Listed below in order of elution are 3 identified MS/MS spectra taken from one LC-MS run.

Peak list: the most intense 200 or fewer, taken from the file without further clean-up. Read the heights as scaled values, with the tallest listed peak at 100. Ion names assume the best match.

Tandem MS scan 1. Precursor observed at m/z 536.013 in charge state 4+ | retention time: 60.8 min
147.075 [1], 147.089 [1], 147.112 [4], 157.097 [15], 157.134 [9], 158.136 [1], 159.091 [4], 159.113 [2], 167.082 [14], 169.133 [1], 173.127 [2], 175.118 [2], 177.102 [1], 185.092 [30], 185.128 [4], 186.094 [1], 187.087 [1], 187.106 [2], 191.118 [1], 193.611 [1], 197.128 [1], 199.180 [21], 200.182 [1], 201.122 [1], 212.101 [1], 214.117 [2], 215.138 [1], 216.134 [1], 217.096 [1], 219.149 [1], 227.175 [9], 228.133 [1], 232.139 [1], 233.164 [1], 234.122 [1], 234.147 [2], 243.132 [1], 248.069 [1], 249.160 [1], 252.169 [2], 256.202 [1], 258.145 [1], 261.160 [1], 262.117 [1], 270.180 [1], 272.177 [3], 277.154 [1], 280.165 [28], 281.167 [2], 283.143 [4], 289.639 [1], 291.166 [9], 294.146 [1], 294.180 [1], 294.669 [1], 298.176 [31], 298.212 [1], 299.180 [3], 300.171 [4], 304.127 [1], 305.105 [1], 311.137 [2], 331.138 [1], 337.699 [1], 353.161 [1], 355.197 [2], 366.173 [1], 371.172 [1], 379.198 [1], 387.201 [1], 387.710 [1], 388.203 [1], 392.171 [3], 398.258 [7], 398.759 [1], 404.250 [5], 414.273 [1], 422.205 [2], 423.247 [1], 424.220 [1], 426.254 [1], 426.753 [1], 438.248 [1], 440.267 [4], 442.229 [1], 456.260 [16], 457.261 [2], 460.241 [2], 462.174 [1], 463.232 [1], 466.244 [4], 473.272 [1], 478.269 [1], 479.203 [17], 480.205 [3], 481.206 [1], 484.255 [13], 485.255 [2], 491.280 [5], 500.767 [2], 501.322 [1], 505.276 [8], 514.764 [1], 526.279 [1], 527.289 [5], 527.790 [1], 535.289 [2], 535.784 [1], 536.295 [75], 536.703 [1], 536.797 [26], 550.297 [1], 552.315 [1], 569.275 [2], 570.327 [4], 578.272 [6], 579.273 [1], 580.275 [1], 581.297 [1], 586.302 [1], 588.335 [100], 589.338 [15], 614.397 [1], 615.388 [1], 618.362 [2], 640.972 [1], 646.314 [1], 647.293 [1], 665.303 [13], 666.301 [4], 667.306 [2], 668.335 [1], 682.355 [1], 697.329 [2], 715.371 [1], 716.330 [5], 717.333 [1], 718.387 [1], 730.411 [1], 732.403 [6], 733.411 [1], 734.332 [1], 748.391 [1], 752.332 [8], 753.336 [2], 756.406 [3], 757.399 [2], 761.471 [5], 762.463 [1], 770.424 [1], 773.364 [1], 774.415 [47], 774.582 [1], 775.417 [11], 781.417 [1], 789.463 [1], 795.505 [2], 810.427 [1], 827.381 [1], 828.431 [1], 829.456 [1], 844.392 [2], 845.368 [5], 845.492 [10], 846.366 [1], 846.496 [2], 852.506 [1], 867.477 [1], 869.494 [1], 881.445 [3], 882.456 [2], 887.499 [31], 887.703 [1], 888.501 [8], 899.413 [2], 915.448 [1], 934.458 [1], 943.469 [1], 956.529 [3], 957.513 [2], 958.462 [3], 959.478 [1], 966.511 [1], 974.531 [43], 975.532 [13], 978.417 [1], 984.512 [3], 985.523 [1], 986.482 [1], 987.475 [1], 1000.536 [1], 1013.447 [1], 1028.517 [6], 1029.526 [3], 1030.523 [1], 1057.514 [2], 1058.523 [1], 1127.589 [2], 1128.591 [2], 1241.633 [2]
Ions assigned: 175.118 y1 | 232.139 y2 | 392.171 y3 | 479.203 y4 | 578.272 y5 | 289.639 y5²⁺ | 665.303 y6 | 752.332 y7 | 899.413 y8 | 1013.447 y9 | 185.128 b2 | 718.387 b7 | 881.445 b8 | 1028.517 b9 | 514.764 b9²⁺ | 1127.589 b10 | 1241.633 b11 | 462.174 y4-NH3 | 647.293 y6-H2O | 734.332 y7-H2O | 773.364 b14-NH3²⁺ | 157.134 a2 | 158.136 a2 M+1 | 480.205 y4 M+1 | 481.206 y4 M+2 | 579.273 y5 M+1 | 580.275 y5 M+2 | 666.301 y6 M+1 | 667.306 y6 M+2 | 753.336 y7 M+1 | 882.456 b8 M+1 | 1029.526 b9 M+1 | 1030.523 b9 M+2 | 1128.591 b10 M+1
Leading candidate: ALAPHLDYFVNFSSVSC[Carbamidomethyl]GR via the M+1 peak, 90%
Share of listed intensity explained: 12% | Precursor neutral mass: 2140.023 Da (M+1 peak)

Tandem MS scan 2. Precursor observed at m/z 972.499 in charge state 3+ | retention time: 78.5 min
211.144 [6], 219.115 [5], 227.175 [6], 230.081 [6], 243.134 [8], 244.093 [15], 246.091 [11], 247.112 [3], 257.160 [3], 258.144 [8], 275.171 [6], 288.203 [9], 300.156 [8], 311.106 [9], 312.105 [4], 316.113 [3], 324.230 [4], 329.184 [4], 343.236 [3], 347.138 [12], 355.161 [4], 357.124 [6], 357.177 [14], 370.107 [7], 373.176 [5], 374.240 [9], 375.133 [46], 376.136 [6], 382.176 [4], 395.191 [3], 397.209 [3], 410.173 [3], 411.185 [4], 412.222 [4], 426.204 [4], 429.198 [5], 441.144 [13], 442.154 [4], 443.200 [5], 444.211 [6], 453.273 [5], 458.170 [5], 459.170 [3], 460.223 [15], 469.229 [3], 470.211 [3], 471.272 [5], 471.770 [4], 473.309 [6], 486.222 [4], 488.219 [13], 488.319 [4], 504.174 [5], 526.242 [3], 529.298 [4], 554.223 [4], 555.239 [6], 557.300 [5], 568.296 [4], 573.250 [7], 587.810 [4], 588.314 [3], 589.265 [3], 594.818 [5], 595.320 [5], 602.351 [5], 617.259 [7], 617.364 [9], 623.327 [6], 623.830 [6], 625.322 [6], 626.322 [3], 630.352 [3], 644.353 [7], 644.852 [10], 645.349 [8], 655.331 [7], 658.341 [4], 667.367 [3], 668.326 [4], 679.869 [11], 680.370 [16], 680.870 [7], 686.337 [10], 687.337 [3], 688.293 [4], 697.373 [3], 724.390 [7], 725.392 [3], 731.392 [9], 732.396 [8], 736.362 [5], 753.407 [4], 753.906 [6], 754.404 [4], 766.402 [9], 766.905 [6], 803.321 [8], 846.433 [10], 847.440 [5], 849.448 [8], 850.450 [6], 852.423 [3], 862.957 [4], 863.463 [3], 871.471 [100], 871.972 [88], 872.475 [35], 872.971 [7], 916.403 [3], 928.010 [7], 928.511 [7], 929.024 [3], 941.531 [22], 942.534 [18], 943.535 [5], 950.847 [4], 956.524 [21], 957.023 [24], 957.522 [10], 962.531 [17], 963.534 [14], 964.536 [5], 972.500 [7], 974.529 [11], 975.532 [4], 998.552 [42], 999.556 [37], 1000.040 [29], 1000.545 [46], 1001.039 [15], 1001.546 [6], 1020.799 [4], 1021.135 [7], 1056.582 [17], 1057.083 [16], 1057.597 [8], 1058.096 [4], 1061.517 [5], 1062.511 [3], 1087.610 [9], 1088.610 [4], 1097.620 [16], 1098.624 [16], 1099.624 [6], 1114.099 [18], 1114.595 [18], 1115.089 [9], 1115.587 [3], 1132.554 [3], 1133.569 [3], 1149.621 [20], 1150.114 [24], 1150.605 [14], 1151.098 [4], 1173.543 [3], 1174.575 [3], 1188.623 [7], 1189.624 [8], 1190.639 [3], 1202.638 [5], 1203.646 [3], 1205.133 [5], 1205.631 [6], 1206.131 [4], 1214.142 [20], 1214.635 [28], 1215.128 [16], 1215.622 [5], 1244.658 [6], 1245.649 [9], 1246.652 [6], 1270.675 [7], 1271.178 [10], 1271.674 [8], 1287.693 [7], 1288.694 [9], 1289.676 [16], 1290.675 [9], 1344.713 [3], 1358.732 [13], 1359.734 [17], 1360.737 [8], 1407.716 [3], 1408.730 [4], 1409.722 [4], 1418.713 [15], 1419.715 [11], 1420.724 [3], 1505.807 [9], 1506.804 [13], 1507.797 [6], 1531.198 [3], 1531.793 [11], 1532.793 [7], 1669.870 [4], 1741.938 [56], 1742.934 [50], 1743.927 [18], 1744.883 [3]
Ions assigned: 288.203 y2 | 488.319 y4 | 617.364 y5 | 846.433 y7 | 974.529 y8 | 1087.610 y9 | 1202.638 y10 | 1289.676 y11 | 1418.713 y12 | 1531.793 y13 | 766.402 y13²⁺ | 1741.938 y15 | 871.471 y15²⁺ | 928.010 y16²⁺ | 956.524 y17²⁺ | 1000.040 y18²⁺ | 1056.582 y19²⁺ | 1114.099 y20²⁺ | 1149.621 y21²⁺ | 1214.142 y22²⁺ | 1270.675 y23²⁺ | 246.091 b3 | 375.133 b4 | 488.219 b5 | 617.259 b6 | 688.293 b7 | 803.321 b8 | 916.403 b9 | 1173.543 b12 | 862.957 y15-NH3²⁺ | 1205.133 y22-H2O²⁺ | 357.124 b4-H2O | 470.211 b5-H2O | 347.138 a4 | 460.223 a5 | 589.265 a6 | 211.144 int(IP) | 227.175 int(II) | 243.134 int(EI) | 244.093 int(GGE) | 258.144 int(LSG) | 300.156 int(GEI) | 316.113 int(EAD) | 324.230 int(IPI) | 357.177 int(GGEI) | 429.198 int(GEIE) | 453.273 int(PIIE) | 655.331 int(PIIESD) | 376.136 b4 M+1 | 766.905 y13²⁺ M+1 | 847.440 y7 M+1 | 863.463 y15-NH3²⁺ M+1 | 871.972 y15²⁺ M+1 | 872.475 y15²⁺ M+2 | 872.971 y15²⁺ M+3 | 928.511 y16²⁺ M+1 | 957.023 y17²⁺ M+1 | 957.522 y17²⁺ M+2 | 975.532 y8 M+1 | 1000.545 y18²⁺ M+1 | 1001.039 y18²⁺ M+2 | 1001.546 y18²⁺ M+3 | 1057.083 y19²⁺ M+1 | 1088.610 y9 M+1 | 1114.595 y20²⁺ M+1 | 1115.089 y20²⁺ M+2 | 1115.587 y20²⁺ M+3 | 1150.114 y21²⁺ M+1 | 1203.646 y10 M+1 | 1205.631 y22-H2O²⁺ M+1 | 1206.131 y22-H2O²⁺ M+2 | 1214.635 y22²⁺ M+1 | 1215.128 y22²⁺ M+2 | 1215.622 y22²⁺ M+3 | 1271.178 y23²⁺ M+1 | 1271.674 y23²⁺ M+2 | 1290.675 y11 M+1 | 1419.715 y12 M+1 | 1420.724 y12 M+2 | 1532.793 y13 M+1 | 1742.934 y15 M+1 | 1743.927 y15 M+2
Leading candidate: MGGEIEADLSGIPIIESDIKNDESLLR via the M+1 peak, 99%
Share of listed intensity explained: 59% | Precursor neutral mass: 2914.475 Da (M+1 peak)

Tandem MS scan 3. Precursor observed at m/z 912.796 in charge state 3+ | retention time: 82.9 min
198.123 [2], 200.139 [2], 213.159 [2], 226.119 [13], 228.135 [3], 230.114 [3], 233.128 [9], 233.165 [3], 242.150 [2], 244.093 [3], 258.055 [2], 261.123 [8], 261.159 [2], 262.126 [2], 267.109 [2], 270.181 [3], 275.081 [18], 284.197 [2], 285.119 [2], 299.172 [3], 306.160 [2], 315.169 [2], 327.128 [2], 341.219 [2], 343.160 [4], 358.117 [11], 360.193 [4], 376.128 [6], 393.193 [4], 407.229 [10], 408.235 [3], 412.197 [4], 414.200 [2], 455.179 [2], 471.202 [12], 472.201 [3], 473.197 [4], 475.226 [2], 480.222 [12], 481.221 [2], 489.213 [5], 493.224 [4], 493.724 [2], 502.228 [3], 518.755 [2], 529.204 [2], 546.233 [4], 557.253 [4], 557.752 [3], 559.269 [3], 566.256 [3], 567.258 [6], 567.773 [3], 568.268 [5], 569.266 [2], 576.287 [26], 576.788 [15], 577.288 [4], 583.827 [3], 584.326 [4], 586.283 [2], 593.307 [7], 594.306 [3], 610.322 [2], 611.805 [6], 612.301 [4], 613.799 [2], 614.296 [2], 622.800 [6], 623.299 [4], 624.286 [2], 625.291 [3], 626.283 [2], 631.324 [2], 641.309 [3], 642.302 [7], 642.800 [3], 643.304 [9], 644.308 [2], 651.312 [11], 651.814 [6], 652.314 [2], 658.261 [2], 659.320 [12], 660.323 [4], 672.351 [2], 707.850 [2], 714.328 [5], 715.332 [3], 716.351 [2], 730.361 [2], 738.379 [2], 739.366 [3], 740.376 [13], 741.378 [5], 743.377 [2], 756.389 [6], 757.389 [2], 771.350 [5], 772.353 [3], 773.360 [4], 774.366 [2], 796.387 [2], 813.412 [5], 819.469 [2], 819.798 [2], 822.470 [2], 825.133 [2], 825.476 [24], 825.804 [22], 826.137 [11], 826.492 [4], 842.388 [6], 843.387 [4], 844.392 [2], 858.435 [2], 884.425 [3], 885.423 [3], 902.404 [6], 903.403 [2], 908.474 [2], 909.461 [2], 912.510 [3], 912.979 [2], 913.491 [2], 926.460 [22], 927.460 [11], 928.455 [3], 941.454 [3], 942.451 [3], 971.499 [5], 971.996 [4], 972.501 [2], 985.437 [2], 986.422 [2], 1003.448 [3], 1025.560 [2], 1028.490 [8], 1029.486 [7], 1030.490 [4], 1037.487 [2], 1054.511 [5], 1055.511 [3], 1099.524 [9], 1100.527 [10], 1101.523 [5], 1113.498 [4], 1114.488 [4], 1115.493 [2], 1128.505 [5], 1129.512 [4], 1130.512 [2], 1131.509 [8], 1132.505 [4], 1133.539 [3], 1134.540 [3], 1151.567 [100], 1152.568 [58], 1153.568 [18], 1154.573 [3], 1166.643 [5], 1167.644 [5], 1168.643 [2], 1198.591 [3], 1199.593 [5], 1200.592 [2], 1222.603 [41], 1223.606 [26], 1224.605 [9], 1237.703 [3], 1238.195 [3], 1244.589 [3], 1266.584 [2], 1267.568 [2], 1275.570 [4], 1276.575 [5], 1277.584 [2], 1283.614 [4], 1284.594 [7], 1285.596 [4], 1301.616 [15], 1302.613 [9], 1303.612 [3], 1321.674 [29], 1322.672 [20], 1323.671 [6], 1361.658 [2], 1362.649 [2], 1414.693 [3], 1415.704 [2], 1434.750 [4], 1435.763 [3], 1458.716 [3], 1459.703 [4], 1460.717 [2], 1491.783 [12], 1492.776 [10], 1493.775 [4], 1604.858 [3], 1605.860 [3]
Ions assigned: 306.160 y2 | 393.193 y3 | 480.222 y4 | 593.307 y5 | 740.376 y6 | 926.460 y7 | 1054.511 y8 | 1151.567 y9 | 576.287 y9²⁺ | 1222.603 y10 | 611.805 y10²⁺ | 1321.674 y11 | 1434.750 y12 | 1491.783 y13 | 1604.858 y14 | 275.081 b2 | 376.128 b3 | 489.213 b4 | 546.233 b5 | 659.320 b6 | 773.360 b7 | 902.404 b8 | 1003.448 b9 | 1131.509 b10 | 1244.589 b11 | 1301.616 b12 | 1414.693 b13 | 1037.487 y8-NH3 | 518.755 y8-H2O²⁺ | 1134.540 y9-NH3 | 567.773 y9-NH3²⁺ | 908.474 y16-H2O²⁺ | 258.055 b2-NH3 | 358.117 b3-H2O | 471.202 b4-H2O | 529.204 b5-NH3 | 641.309 b6-H2O | 985.437 b9-H2O | 986.422 b9-NH3 | 1113.498 b10-H2O | 1114.488 b10-NH3 | 1283.614 b12-H2O | 1284.594 b12-NH3 | 631.324 a6 | 198.123 int(PQ-CO) | 200.139 int(LN-CO) | 213.159 int(IV) | 226.119 int(PQ) | 228.135 int(LN) | 230.114 int(TQ) | 233.165 int(FI-CO) | 242.150 int(QL) | 244.093 int(NE) | 261.159 int(FI) | 270.181 int(GIV) | 284.197 int(IGL) | 299.172 int(QLG) | 341.219 int(GIVA) | 412.197 int(PQW) | 414.200 int(GLNE) | 473.197 int(NETQ) | 559.269 int(PQWF) | 672.351 int(PQWFI) | 472.201 b4-H2O M+1 | 481.221 y4 M+1 | 576.788 y9²⁺ M+1 | 577.288 y9²⁺ M+2 | 594.306 y5 M+1 | 612.301 y10²⁺ M+1 | 660.323 b6 M+1 | 741.378 y6 M+1 | 774.366 b7 M+1 | 903.403 b8 M+1 | 927.460 y7 M+1 | 928.455 y7 M+2 | 1055.511 y8 M+1 | 1115.493 b10-NH3 M+1 | 1132.505 b10 M+1 | 1152.568 y9 M+1 | 1153.568 y9 M+2 | 1154.573 y9 M+3 | 1223.606 y10 M+1 | 1224.605 y10 M+2 | 1285.596 b12-NH3 M+1 | 1302.613 b12 M+1 | 1303.612 b12 M+2 | 1322.672 y11 M+1 | 1323.671 y11 M+2 | 1415.704 b13 M+1 | 1435.763 y12 M+1 | 1492.776 y13 M+1 | 1493.775 y13 M+2 | 1605.860 y14 M+1
Leading candidate: NC[Carbamidomethyl]TIGLNETQLGIVAPQWFISSMR via the M+1 peak, 99%
Share of listed intensity explained: 63% | Precursor neutral mass: 2735.366 Da (M+1 peak)

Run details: The biological source of the sample is Psylliodes chrysocephalus. Experimental condition: material: whole body, adult females (pool of 4). Peptides were generated by digestion with trypsin. Precursors were fragmented using HCD; instrument: Q Exactive.